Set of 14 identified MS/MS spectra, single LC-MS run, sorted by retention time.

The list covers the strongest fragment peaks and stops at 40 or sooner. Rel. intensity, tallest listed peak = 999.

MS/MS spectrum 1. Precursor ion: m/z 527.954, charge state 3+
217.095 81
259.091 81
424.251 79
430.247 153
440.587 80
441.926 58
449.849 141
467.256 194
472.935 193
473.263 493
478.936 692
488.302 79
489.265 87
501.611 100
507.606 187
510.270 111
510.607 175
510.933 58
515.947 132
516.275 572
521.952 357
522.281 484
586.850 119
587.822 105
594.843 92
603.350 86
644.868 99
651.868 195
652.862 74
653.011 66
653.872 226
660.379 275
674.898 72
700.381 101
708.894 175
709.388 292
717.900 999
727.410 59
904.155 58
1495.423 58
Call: FDKSKLKKTETQE
Conf.: 99%
Calculated monoisotopic mass: 1580.8410 Da | Explained intensity: 47% | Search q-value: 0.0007
Annotated peaks: y11²⁺ 660.379, y11³⁺ 440.587, b7²⁺ 424.251, b8²⁺ +K 488.302, b10²⁺ +TE 603.350, b11²⁺ +T 653.872, b12²⁺ +Q 717.900, y2-NH3 259.091, y10-NH3²⁺ 587.822, y11-NH3²⁺ 651.868, b11-H2O²⁺ 644.868, b12-H2O²⁺ 708.894, b12-NH3²⁺ 709.388, p-H2O³⁺ 521.952, p-NH3³⁺ 522.281

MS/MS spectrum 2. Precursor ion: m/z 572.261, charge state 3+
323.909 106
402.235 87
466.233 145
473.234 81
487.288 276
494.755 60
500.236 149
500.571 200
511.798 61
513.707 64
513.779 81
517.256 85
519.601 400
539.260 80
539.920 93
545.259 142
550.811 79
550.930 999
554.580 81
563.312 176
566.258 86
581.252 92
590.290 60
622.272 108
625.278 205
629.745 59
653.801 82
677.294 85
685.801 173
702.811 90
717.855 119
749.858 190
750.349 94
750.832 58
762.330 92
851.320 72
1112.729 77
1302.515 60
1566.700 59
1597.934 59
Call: SEKQERNFDDATM[Oxidation]K
Conf.: 90%
Calculated monoisotopic mass: 1713.7628 Da | Explained intensity: 52% | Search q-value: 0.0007 | Protein: Calponin-2 (CNN2, Q99439) | Protein positions: 147-160 | Protein's organism: Homo sapiens
Annotated peaks: y4 466.233, y5 +D 581.252, y11²⁺ 685.801, y12²⁺ +K 749.858, y12³⁺ 500.236, b4 473.234, b10²⁺ 625.278, y4-CH4SO 402.235, y11-CH4SO²⁺ 653.801, y11-NH3²⁺ 677.294, y12-CH4SO²⁺ 717.855, b12-NH3²⁺ 702.811, p-CH4SO³⁺ 550.930, p-H2O³⁺ 566.258, y12³⁺+i 500.571

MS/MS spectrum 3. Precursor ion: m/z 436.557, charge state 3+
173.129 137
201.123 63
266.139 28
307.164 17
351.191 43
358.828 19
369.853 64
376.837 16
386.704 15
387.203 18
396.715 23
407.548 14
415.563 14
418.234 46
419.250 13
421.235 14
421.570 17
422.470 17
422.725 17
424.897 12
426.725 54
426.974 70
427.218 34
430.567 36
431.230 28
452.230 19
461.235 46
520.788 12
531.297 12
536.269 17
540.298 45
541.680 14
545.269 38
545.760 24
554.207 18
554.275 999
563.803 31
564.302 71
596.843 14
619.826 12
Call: SLWEQKGGSKTS
Conf.: 90%
Calculated monoisotopic mass: 1306.6517 Da | Explained intensity: 67% | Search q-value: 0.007 | Protein: Lymphocyte-specific protein 1 (LSP1, P33241) | Protein positions: 295-306 | Protein's organism: Homo sapiens
Annotated peaks: y6 536.269, y8²⁺ +QK 396.715, y9²⁺ +E 461.235, y10²⁺ +W 554.275, y10³⁺ 369.853, y11³⁺ +L 407.548, b2 +SL 201.123, b3 +W 387.203, b6²⁺ +EQK 386.704, y9-H2O²⁺ 452.230, y10-H2O²⁺ 545.269, y10-NH3²⁺ 545.760, a2 173.129

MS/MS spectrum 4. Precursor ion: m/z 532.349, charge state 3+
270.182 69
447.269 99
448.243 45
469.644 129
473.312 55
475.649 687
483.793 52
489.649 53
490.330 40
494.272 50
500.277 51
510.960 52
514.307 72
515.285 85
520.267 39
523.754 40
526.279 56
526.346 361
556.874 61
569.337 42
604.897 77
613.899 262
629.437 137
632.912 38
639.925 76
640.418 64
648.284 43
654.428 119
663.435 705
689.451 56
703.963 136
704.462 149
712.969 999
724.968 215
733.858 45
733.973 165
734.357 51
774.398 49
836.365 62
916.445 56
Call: GIVVNKQVKGKILAK
Conf.: 99%
Calculated monoisotopic mass: 1594.0294 Da | Explained intensity: 66% | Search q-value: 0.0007 | Protein: Large ribosomal subunit protein eL21 (RPL21, P46778) | Protein positions: 73-87 | Protein's organism: Homo sapiens
Annotated peaks: y6 629.437, y10²⁺ 556.874, y11²⁺ +N 613.899, y12²⁺ +V 663.435, y13²⁺ +V 712.969, y13³⁺ 475.649, b3 +GIV 270.182, b12²⁺ 632.912, b13²⁺ +L 689.451, b14²⁺ +A 724.968, y13-NH3²⁺ 704.462, p-H2O³⁺ 526.346

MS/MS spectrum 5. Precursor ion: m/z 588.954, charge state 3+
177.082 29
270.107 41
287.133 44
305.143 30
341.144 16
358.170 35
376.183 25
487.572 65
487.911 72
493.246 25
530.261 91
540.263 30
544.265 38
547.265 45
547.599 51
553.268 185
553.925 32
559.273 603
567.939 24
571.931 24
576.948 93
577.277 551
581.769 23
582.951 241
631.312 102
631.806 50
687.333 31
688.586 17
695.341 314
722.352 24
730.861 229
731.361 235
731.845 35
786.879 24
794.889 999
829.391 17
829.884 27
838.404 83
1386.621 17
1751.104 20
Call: STKSRWETGEVQAQSA
Conf.: 90%
Calculated monoisotopic mass: 1763.8438 Da | Explained intensity: 52% | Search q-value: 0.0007 | Protein: Lymphocyte-specific protein 1 (LSP1, P33241) | Protein positions: 262-277 | Protein's organism: Homo sapiens
Annotated peaks: y3 +QSA 305.143, y4 +A 376.183, b11²⁺ 631.312, b12²⁺ +Q 695.341, b13²⁺ +A 730.861, b14²⁺ +Q 794.889, b15²⁺ +S 838.404, y3-H2O 287.133, y4-H2O 358.170, b13-NH3²⁺ 722.352, b15-NH3²⁺ 829.884, p-H2O³⁺ 582.951, b13²⁺+i 731.361

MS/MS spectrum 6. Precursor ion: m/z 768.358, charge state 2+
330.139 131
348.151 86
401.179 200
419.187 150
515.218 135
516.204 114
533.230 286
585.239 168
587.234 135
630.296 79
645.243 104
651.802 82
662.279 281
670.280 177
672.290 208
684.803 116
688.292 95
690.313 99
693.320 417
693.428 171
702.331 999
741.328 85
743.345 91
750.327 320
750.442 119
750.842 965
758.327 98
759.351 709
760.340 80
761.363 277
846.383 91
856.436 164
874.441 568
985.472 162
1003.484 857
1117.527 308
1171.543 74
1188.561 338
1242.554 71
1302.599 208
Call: EFQREALENANTN
Conf.: 99%
Calculated monoisotopic mass: 1534.7012 Da | Explained intensity: 73% | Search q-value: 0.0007 | Protein: Charged multivesicular body protein 4b (CHMP4B, Q9H444) | Protein positions: 90-102 | Protein's organism: Homo sapiens
Annotated peaks: y3 +NTN 348.151, y4 +A 419.187, y5 +N 533.230, y6 +E 662.279, y8 +AL 846.383, y11²⁺ +QRE 630.296, b5 690.313, b6 +A 761.363, b7 +L 874.441, b8 +E 1003.484, b9 +N 1117.527, b10 +A 1188.561, b11 +N 1302.599, b11²⁺ 651.802, b12²⁺ +T 702.331, y3-H2O 330.139, y4-H2O 401.179, y5-H2O 515.218, y5-NH3 516.204, y6-NH3 645.243, y7-NH3 758.327, y11-NH3 1242.554, b6-H2O 743.345, b7-H2O 856.436, b8-H2O 985.472, b10-NH3 1171.543, b12-H2O²⁺ 693.320, p-H2O²⁺ 759.351

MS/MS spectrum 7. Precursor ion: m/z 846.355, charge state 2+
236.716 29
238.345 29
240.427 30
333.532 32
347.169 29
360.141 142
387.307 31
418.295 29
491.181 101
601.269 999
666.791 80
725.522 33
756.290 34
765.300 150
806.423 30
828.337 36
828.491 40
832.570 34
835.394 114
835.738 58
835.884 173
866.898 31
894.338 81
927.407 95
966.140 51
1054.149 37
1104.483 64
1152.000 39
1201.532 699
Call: TEEMPPLEGDDDTSR
Conf.: 90%
Calculated monoisotopic mass: 1690.6992 Da | Explained intensity: 72% | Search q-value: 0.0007
Annotated peaks: y7 765.300, y8 +E 894.338, y10 +PL 1104.483, y11 +P 1201.532, y11²⁺ 601.269, y12²⁺ +M 666.791, b3 +TEE 360.141, b4 +M 491.181, b8 927.407

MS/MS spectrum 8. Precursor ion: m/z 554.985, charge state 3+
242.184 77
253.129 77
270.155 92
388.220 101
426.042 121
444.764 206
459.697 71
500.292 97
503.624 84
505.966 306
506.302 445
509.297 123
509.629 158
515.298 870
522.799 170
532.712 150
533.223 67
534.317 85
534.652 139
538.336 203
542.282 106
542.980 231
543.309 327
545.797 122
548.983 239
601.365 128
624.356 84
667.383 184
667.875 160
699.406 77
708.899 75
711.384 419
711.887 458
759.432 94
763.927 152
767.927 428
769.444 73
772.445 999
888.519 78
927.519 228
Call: KISSGKSSPFKVSPLT
Conf.: 99%
Calculated monoisotopic mass: 1661.9352 Da | Explained intensity: 47% | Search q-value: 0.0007 | Protein: Caveolae-associated protein 2 (CAVIN2, O95810) | Protein positions: 281-296 | Protein's organism: Homo sapiens
Annotated peaks: y8 888.519, y8²⁺ 444.764, y12²⁺ 624.356, y13²⁺ +S 667.875, y14²⁺ +S 711.384, y15²⁺ +I 767.927, b2 +KI 242.184, b6 601.365, b8²⁺ +SS 388.220, b13²⁺ 667.383, b15²⁺ +PL 772.445, y10-H2O²⁺ 522.799, b15-NH3²⁺ 763.927, p-H2O³⁺ 548.983, y14²⁺+i 711.887

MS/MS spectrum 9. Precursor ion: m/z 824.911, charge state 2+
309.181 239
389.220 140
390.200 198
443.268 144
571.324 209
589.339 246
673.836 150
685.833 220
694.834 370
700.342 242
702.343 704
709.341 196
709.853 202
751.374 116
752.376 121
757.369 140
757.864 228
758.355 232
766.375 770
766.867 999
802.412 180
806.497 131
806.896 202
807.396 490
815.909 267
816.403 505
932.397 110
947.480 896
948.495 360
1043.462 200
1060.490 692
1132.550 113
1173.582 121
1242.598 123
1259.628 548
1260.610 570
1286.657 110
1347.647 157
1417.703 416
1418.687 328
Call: FIQSLKDDPSQSANV
Conf.: 99%
Calculated monoisotopic mass: 1647.8104 Da | Explained intensity: 68% | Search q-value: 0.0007 | Protein: Immunoglobulin G-binding protein A (spa, P38507) | Protein positions: 64-78 | Protein's organism: Staphylococcus aureus
Annotated peaks: y4 390.200, y7 +PSQ 702.343, y9 +DD 932.397, y10 +K 1060.490, y11 +L 1173.582, y12 +S 1260.610, y13²⁺ +Q 694.834, y14²⁺ +I 751.374, b3 +FIQ 389.220, b5 +SL 589.339, b8 +KDD 947.480, b11 +PSQ 1259.628, b12²⁺ +S 673.836, b13 +A 1417.703, b13²⁺ 709.341, b14²⁺ +N 766.375, y10-NH3 1043.462, y13-H2O²⁺ 685.833, b5-H2O 571.324, b11-NH3 1242.598, b13-H2O²⁺ 700.342, b14-H2O²⁺ 757.369, b14-NH3²⁺ 757.864, p-H2O²⁺ 815.909, p-NH3²⁺ 816.403

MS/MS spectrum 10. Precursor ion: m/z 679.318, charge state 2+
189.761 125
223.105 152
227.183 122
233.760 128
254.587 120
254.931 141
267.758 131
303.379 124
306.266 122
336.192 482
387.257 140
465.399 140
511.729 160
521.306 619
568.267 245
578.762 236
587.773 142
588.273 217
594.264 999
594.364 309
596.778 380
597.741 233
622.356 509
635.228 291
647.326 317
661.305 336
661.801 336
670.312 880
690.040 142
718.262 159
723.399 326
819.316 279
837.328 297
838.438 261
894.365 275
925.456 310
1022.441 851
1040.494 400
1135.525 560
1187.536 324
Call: AVM[Oxidation]DSDTTGKLGF
Conf.: 99%
Calculated monoisotopic mass: 1356.6231 Da | Explained intensity: 74% | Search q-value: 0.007 | Protein: Calpain small subunit 1 (CAPNS1, P04632) | Protein positions: 149-161 | Protein's organism: Homo sapiens
Annotated peaks: y2 +GF 223.105, y3 +L 336.192, y5 +GK 521.306, y6 +T 622.356, y7 +T 723.399, y8 +D 838.438, y9 +S 925.456, y10 +D 1040.494, y11 +M[Oxidation] 1187.536, y11²⁺ 594.264, b6 635.228, b8 +TT 837.328, b9 +G 894.365, b10 +K 1022.441, b10²⁺ 511.729, b11 +L 1135.525, b11²⁺ 568.267, b12²⁺ +G 596.778, b7-H2O 718.262, b8-H2O 819.316, b12-H2O²⁺ 587.773, b12-NH3²⁺ 588.273, p-H2O²⁺ 670.312

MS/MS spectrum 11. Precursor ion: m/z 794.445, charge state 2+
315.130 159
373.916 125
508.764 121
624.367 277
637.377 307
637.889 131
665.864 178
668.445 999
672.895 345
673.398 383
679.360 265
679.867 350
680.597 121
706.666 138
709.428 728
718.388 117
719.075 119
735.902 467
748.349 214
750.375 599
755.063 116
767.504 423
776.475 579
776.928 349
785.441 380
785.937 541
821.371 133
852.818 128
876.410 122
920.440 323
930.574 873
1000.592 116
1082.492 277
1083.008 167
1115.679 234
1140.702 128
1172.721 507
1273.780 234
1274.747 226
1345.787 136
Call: NEATGGKYVPRAILV
Conf.: 99%
Calculated monoisotopic mass: 1586.8780 Da | Explained intensity: 57% | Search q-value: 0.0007 | Protein: Tubulin beta chain (TUBB, P07437) | Protein positions: 52-66 | Protein's organism: Homo sapiens
Annotated peaks: y6 668.445, y7 +V 767.504, y8 +Y 930.574, y10 +GK 1115.679, y11 +G 1172.721, y12 +T 1273.780, y12²⁺ 637.377, y13²⁺ +A 672.895, b3 +NEA 315.130, b8 821.371, b9 +V 920.440, b13²⁺ 679.360, b14²⁺ +L 735.902, p-H2O²⁺ 785.441, p-NH3²⁺ 785.937, y13²⁺+i 673.398, b13²⁺+i 679.867

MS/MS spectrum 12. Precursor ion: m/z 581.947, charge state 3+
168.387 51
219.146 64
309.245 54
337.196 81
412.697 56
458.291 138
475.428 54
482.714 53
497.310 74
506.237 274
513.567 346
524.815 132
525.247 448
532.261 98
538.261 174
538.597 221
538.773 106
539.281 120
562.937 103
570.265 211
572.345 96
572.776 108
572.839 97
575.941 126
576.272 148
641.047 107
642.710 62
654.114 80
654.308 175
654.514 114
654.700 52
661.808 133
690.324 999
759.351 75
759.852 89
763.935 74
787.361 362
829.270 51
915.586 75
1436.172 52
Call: GLGHGMDRVGSEIERM
Conf.: 90%
Calculated monoisotopic mass: 1742.8192 Da | Explained intensity: 46% | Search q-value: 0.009 | Protein: Heterogeneous nuclear ribonucleoprotein M (HNRNPM, P52272) | Protein positions: 422-437 | Protein's organism: Homo sapiens
Annotated peaks: y9²⁺ 538.773, y11²⁺ +MD 661.808, y12²⁺ +G 690.324, y13³⁺ +H 506.237, y14²⁺ +G 787.361, y15³⁺ +L 562.937, b8²⁺ 412.697, b11-H2O²⁺ 525.247, p-H2O³⁺ 575.941, p-NH3³⁺ 576.272

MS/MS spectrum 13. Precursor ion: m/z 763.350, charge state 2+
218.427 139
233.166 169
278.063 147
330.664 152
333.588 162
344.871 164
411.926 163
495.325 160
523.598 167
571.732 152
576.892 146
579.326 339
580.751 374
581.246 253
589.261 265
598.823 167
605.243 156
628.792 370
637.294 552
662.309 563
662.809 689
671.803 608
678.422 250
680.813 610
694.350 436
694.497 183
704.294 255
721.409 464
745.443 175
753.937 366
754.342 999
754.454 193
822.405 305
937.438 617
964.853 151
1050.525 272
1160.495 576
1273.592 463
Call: MATGDLDQDGRISF
Conf.: 99%
Calculated monoisotopic mass: 1524.6879 Da | Explained intensity: 67% | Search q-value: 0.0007 | Protein: Plastin-2 (LCP1, P13796) | Protein positions: 58-71 | Protein's organism: Homo sapiens
Annotated peaks: y5 579.326, y6 +D 694.350, y7 +Q 822.405, y8 +D 937.438, y9 +L 1050.525, y12²⁺ +TGD 662.309, b6 589.261, b7 +D 704.294, b11 1160.495, b11²⁺ 580.751, b12 +I 1273.592, b12²⁺ 637.294, b13²⁺ +S 680.813, b12-NH3²⁺ 628.792, b13-H2O²⁺ 671.803, p-H2O²⁺ 754.342, y12²⁺+i 662.809

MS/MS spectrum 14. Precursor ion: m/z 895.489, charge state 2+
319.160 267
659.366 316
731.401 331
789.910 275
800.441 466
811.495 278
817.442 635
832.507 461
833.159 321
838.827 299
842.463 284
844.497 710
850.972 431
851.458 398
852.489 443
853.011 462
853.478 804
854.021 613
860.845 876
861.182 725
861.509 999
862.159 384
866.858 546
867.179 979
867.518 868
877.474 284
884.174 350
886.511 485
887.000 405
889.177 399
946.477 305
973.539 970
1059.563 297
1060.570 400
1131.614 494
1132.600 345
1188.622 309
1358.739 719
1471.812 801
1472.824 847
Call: VISAKTMLESAGGLIQTA
Conf.: 99%
Calculated monoisotopic mass: 1788.9655 Da | Explained intensity: 42% | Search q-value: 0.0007 | Protein: Talin-1 (TLN1, Q9Y490) | Protein positions: 1600-1617 | Protein's organism: Homo sapiens
Annotated peaks: y3 +QTA 319.160, y7 659.366, y9 +SA 817.442, y10 +E 946.477, y11 +L 1059.563, b7 731.401, b8 +L 844.497, b9 +E 973.539, b10 +S 1060.570, b11 +A 1131.614, b12 +G 1188.622, b14 +GL 1358.739, b15 +I 1471.812, b16²⁺ +Q 800.441, b17²⁺ +T 850.972, b17-NH3²⁺ 842.463, b15+i 1472.824

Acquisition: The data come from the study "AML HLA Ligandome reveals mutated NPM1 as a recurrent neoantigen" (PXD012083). The biological material was derived from Homo sapiens. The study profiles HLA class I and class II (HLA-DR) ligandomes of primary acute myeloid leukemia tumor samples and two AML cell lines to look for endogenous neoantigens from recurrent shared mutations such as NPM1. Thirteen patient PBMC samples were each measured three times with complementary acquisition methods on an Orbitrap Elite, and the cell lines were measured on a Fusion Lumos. Recorded for this sample: material: peripheral blood mononuclear cells; clinical group: acute myeloid leukemia; extract: HLA-bound peptides (immunoprecipitation). The peptides under study were measured in the absence of a protease digestion step. MS2 fragmentation method: CID.